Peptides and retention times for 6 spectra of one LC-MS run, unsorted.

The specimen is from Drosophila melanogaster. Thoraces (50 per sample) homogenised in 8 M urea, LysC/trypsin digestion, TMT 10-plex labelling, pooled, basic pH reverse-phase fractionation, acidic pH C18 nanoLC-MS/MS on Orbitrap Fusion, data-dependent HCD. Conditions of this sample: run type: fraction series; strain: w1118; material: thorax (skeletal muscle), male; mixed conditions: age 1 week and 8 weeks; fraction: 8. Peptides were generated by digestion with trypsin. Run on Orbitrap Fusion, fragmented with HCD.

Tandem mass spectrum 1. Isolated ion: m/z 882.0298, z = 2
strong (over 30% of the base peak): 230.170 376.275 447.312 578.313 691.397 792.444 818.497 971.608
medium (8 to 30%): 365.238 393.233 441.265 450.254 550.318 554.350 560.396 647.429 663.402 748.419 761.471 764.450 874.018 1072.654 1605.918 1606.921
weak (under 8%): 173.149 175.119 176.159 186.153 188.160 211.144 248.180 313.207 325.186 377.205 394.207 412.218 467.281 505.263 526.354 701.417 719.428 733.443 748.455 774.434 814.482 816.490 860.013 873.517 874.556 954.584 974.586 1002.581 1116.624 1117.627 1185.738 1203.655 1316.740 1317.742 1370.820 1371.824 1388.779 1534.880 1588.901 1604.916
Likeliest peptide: [TMT6plex]-YGQLTPLNSLAK[TMT6plex]
Confidence in the match: firm, 99%
Explained peaks: 211.144 is internal PL | 230.170 is tag ion | 325.186 is internal PLN | 365.238 is a1 | 376.275 is y1 | 393.233 is b1 | 412.218 is internal PLNS | 447.312 is y2 | 450.254 is b2 | 550.318 is a3 | 560.396 is y3 | 578.313 is b3 | 647.429 is y4 | 663.402 is a4 | 691.397 is b4 | 761.471 is y5 | 764.450 is a5 | 774.434 is b5-H2O | 792.444 is b5 | 873.517 is precursor-NH3²⁺ | 874.018 is precursor-NH3²⁺ M+1 | 874.556 is y6 | 954.584 is y7-NH3 | 971.608 is y7 | 974.586 is a7 | 1002.581 is b7 | 1072.654 is y8 | 1116.624 is b8 | 1117.627 is b8 M+1 | 1185.738 is y9 | 1203.655 is b9 | 1316.740 is b10 | 1317.742 is b10 M+1 | 1370.820 is y11 | 1371.824 is y11 M+1
RT: 86.3 min

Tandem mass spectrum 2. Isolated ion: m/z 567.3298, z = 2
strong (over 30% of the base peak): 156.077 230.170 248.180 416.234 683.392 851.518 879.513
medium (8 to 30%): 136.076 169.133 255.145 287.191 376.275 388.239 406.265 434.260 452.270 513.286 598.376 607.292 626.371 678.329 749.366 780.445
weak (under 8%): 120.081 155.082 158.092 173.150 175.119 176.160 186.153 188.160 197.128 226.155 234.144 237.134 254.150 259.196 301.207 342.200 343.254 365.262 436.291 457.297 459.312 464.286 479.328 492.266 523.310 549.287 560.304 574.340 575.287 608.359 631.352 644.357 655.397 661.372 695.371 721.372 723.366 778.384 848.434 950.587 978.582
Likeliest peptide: [TMT6plex]-GEPLGPVVH
Confidence in the match: firm, 99%
Explained peaks: 155.082 is internal GP | 156.077 is y1 | 169.133 is internal PV-CO | 197.128 is internal PV | 230.170 is tag ion | 237.134 is y2-H2O | 254.150 is internal GPV | 255.145 is y2 | 259.196 is a1 | 287.191 is b1 | 388.239 is a2 | 416.234 is b2 | 464.286 is internal PLGPV | 513.286 is b3 | 598.376 is a4 | 608.359 is b4-H2O | 626.371 is b4 | 655.397 is a5 | 683.392 is b5 | 780.445 is b6 | 851.518 is a7 | 879.513 is b7 | 950.587 is a8 | 978.582 is b8
RT: 45.3 min

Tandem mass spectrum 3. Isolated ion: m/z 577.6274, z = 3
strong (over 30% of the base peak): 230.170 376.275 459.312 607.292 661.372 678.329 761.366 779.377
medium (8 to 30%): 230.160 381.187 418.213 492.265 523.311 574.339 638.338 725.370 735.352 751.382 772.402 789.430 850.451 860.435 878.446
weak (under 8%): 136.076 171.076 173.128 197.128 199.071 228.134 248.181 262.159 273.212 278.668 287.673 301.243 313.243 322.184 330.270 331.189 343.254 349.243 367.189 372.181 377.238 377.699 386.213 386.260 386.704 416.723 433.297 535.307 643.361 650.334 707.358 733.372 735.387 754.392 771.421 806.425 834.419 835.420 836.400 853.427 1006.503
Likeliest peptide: [TMT6plex]-FDDATVQSDM[Oxidation]K[TMT6plex]
Confidence in the match: firm, 99%
Explained peaks: 228.134 is internal VQ | 230.160 is y2-CH4SO²⁺ | 230.170 is tag ion | 262.159 is y2²⁺ | 349.243 is a1 | 376.275 is y1 | 377.238 is b1 | 418.213 is y5-H2O²⁺ | 459.312 is y2-CH4SO | 492.265 is b2 | 523.311 is y2 | 574.339 is y3-CH4SO | 607.292 is b3 | 638.338 is y3 | 650.334 is a4 | 661.372 is y4-CH4SO | 678.329 is b4 | 707.358 is y4-H2O | 725.370 is y4 | 751.382 is a5 | 761.366 is b5-H2O | 779.377 is b5 | 789.430 is y5-CH4SO | 835.420 is y5-H2O | 836.400 is y5-NH3 | 850.451 is a6 | 853.427 is y5 | 860.435 is b6-H2O | 878.446 is b6 | 1006.503 is b7
RT: 42.7 min

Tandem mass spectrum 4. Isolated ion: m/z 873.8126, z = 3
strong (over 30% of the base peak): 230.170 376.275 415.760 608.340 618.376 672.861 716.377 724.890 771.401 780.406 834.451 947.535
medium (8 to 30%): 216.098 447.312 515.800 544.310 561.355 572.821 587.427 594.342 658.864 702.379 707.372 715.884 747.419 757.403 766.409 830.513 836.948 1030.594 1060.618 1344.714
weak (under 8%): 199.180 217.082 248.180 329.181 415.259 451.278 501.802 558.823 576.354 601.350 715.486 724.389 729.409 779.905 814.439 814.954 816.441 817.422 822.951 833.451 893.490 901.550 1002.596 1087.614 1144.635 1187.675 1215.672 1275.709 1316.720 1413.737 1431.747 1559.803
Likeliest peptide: [TMT6plex]-K[TMT6plex]QDAEGGAESQLISEGNAK[TMT6plex]
Confidence in the match: firm, 99%
Explained peaks: 216.098 is internal SQ | 217.082 is internal ES | 230.170 is tag ion | 329.181 is internal SQL | 376.275 is y1 | 415.760 is b3²⁺ | 447.312 is y2 | 451.278 is b4²⁺ | 515.800 is b5²⁺ | 544.310 is b6²⁺ | 561.355 is y3 | 572.821 is b7²⁺ | 587.427 is b1 | 601.350 is y4-NH3 | 608.340 is b8²⁺ | 618.376 is y4 | 672.861 is b9²⁺ | 707.372 is b10-H2O²⁺ | 715.486 is b2 | 716.377 is b10²⁺ | 729.409 is y5-H2O | 747.419 is y5 | 771.401 is b11-H2O²⁺ | 780.406 is b11²⁺ | 816.441 is y6-H2O | 817.422 is y6-NH3 | 830.513 is b3 | 834.451 is y6 | 836.948 is b12²⁺ | 893.490 is b13²⁺ | 901.550 is b4 | 947.535 is y7 | 1002.596 is a5 | 1030.594 is b5 | 1060.618 is y8 | 1087.614 is b6 | 1144.635 is b7 | 1187.675 is a8 | 1215.672 is b8 | 1275.709 is y10 | 1316.720 is a9 | 1344.714 is b9 | 1413.737 is b10-H2O | 1431.747 is b10 | 1559.803 is b11
RT: 42.7 min

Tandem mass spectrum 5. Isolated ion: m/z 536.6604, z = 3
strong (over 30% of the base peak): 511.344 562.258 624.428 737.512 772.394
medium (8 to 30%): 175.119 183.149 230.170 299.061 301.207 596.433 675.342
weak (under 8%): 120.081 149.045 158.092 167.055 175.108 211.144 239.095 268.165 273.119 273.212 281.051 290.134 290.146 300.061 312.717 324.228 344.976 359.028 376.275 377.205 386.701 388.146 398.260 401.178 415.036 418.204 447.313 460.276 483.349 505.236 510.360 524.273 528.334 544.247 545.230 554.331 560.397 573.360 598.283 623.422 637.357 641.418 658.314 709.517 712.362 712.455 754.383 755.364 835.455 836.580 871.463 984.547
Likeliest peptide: [TMT6plex]-APIIIVPIGSQDR
Confidence in the match: firm, 99%
Explained peaks: 158.092 is y1-NH3 | 175.119 is y1 | 183.149 is internal PI-CO | 211.144 is internal PI | 230.170 is tag ion | 268.165 is internal PIG | 273.119 is y2-NH3 | 273.212 is a1 | 290.146 is y2 | 301.207 is b1 | 324.228 is internal PII | 386.701 is y7²⁺ | 388.146 is internal GSQD | 398.260 is b2 | 401.178 is y3-NH3 | 418.204 is y3 | 483.349 is a3 | 505.236 is y4 | 511.344 is b3 | 544.247 is y5-H2O | 545.230 is y5-NH3 | 562.258 is y5 | 596.433 is a4 | 598.283 is internal PIGSQD | 624.428 is b4 | 658.314 is y6-NH3 | 675.342 is y6 | 709.517 is a5 | 737.512 is b5 | 754.383 is y7-H2O | 755.364 is y7-NH3 | 772.394 is y7 | 836.580 is b6 | 871.463 is y8 | 984.547 is y9
RT: 101.0 min

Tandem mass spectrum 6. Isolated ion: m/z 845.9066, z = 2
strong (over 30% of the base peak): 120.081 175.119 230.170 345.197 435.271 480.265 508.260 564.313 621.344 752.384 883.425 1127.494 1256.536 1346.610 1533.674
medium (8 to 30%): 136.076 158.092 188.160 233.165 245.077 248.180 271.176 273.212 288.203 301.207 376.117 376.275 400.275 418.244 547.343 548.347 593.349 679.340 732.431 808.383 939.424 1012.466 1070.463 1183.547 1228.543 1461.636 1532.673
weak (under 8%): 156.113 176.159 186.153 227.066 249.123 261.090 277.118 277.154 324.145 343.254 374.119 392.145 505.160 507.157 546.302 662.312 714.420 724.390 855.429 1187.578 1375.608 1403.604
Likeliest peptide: [TMT6plex]-DYLMMEDEFIR
Confidence in the match: firm, 99%
Explained peaks: 120.081 is F immonium | 136.076 is Y immonium | 158.092 is y1-NH3 | 175.119 is y1 | 227.066 is internal ED-H2O | 230.170 is tag ion | 245.077 is internal ED | 249.123 is internal EF-CO | 261.090 is internal ME | 271.176 is y2-NH3 | 277.118 is internal EF | 277.154 is internal YL | 288.203 is y2 | 345.197 is b1 | 374.119 is internal EDE | 376.117 is internal MED | 392.145 is internal DEF | 418.244 is y3-NH3 | 435.271 is y3 | 480.265 is a2 | 505.160 is internal MEDE | 507.157 is internal MMED | 508.260 is b2 | 546.302 is y4-H2O | 564.313 is y4 | 593.349 is a3 | 621.344 is b3 | 662.312 is y5-NH3 | 679.340 is y5 | 724.390 is a4 | 752.384 is b4 | 808.383 is y6 | 855.429 is a5 | 883.425 is b5 | 939.424 is y7 | 1012.466 is b6 | 1070.463 is y8 | 1127.494 is b7 | 1183.547 is y9 | 1228.543 is a8 | 1256.536 is b8 | 1346.610 is y10 | 1375.608 is a9 | 1403.604 is b9
RT: 100.2 min